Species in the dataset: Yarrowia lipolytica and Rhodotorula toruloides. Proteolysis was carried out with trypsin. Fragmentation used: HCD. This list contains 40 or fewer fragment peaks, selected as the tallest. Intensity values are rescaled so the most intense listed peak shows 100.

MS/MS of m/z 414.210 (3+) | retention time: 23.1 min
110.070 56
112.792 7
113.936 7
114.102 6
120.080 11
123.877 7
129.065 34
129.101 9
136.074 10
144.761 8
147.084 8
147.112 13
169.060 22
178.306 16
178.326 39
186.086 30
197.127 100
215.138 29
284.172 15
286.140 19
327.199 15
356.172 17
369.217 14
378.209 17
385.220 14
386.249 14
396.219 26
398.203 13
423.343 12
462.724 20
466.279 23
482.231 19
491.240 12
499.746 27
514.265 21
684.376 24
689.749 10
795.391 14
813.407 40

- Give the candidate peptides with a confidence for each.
  * EIGQEGLETHK (confident)

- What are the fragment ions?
  imm(H): 110.070
y1-H2O: 129.101
y1: 147.112
a2: 215.138
y2: 284.172
y3: 385.220
y7-H2O^2: 398.203
y8-NH3^2: 462.724
y9-NH3^2: 491.240
y9^2: 499.746
y4: 514.265
y6: 684.376
y7-H2O: 795.391
y7: 813.407